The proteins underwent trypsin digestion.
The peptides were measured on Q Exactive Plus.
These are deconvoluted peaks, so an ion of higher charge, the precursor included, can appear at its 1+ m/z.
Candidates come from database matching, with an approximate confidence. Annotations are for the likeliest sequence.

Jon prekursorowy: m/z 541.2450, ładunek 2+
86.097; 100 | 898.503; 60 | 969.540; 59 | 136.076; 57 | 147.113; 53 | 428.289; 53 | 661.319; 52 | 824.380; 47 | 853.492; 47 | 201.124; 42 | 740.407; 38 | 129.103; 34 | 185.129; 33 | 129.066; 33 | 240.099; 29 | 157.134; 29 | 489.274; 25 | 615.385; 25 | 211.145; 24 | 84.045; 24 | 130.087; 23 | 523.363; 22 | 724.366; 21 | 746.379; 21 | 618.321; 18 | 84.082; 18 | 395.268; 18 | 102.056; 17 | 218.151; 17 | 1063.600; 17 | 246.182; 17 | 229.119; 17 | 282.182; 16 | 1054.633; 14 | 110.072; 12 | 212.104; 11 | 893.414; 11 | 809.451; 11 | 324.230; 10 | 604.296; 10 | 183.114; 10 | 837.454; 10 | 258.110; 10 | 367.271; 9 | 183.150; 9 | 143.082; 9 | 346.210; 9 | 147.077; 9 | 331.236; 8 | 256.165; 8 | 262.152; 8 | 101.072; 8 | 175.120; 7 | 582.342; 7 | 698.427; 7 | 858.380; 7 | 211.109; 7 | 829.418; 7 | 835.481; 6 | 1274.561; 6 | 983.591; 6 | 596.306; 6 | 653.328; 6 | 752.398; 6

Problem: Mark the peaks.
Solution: 147.113 -> y1, 246.182 -> y2, 489.274 -> y4, 604.296 -> y5, 661.319 -> y6, 824.380 -> y7, 258.110 -> b2, 129.103 -> y1-H2O, 130.087 -> y1-NH3, 240.099 -> b2-H2O, 102.056 -> a1, 84.045 -> immonium E-H2O, 84.082 -> immonium K-NH3, 101.072 -> immonium Q, 136.076 -> immonium Y

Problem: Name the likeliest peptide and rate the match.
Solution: EQYGDDQVK
Est. probability: 0.99

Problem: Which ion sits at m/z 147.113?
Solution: The ion at m/z 147.113 is y1, corresponding to the last residue (K), charge 1+.

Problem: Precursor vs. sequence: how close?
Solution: Calculation gives m/z 541.2435, hence an error of +2.8 ppm.

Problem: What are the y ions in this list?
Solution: y1, y2, y4, y5, y6 and y7.